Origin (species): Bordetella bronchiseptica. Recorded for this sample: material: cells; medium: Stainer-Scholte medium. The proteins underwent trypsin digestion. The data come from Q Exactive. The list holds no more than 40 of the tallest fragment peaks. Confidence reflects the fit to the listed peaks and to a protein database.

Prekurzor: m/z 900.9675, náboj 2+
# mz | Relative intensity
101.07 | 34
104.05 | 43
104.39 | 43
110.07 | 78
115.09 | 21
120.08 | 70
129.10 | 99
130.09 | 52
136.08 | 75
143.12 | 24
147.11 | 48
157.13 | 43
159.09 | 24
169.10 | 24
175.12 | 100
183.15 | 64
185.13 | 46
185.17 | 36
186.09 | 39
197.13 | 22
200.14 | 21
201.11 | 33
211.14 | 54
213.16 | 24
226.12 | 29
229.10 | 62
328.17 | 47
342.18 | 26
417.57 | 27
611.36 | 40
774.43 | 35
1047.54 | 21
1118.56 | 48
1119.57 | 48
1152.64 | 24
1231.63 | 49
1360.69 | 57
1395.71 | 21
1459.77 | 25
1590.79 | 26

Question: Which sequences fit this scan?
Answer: LPMVELSEQYHSLVR
Certainty: secure, 99%

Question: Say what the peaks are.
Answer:
y(1): 175.12
y(5): 611.36
y(6): 774.43
y(9): 1118.56
y(10): 1231.63
y(11): 1360.69
y(12): 1459.77
y(13): 1590.79
b(2): 211.14
b(3): 342.18
a(2): 183.15
int. LV-CO: 185.17
int. PM-CO: 201.11
int. LV: 213.16
int. PM: 229.10
int. PMV: 328.17
imm(Q): 101.07
imm(M): 104.05
imm(H): 110.07
imm(Y): 136.08
y(9) isotope: 1119.57

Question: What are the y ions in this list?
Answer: y1, y5, y6, y9, y10, y11, y12 and y13.

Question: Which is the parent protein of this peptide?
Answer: 4-hydroxy-tetrahydrodipicolinate synthase (dapA_2, A0ABR4R9T3), residues 293 to 307.